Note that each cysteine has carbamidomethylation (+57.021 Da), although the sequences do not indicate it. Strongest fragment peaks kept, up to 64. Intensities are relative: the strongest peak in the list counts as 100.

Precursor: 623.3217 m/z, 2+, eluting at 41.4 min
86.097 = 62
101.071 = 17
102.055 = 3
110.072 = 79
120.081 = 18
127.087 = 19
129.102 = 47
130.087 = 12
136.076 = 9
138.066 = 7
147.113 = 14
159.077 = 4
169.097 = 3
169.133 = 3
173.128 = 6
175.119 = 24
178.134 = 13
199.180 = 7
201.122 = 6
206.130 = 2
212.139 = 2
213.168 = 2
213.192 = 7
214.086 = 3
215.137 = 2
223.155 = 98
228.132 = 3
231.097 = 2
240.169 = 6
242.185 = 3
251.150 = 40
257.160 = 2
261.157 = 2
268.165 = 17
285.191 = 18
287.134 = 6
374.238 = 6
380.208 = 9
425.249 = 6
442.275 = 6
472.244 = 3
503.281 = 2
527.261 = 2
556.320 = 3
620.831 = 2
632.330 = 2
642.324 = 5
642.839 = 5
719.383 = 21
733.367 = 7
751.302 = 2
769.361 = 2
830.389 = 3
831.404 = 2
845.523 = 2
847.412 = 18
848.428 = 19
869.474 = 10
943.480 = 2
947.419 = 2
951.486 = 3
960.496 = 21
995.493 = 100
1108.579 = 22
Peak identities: 175.119 is y1 +R; 442.275 is y4 +PAV; 556.320 is y5 +N; 719.383 is y6 +Y; 848.428 is y7 +E; 995.493 is y8 +F; 1108.579 is y9 +I; 251.150 is b2 +HI; 527.261 is b4 +FE; 257.160 is y2-NH3; 425.249 is y4-NH3; 831.404 is y7-NH3; 380.208 is b3-H2O; 223.155 is a2; 169.097 is internal-PA; 268.165 is internal-PAV; 86.097 is immonium L/I; 102.055 is immonium E; 110.072 is immonium H; 120.081 is immonium F; 136.076 is immonium Y
Leading candidate: HIFEYNPAVR 99%
Modifications: none
Chemical formula: C58H84N16O15
Calculated mass: 1244.6302 Da
Share of listed intensity explained: 64%
Bonds covered: 7 of 9
Source protein: Glutathione synthetase (DPMN_140667, A0A9D4G854)
Organism: Dreissena polymorpha
Measured neutral mass: 1244.629 Da
Order not shown by the fragments: P7-V9

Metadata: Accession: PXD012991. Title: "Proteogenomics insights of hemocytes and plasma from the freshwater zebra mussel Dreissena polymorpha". Organism of origin: Dreissena polymorpha. Protease: trypsin. The spectra were recorded on Q Exactive.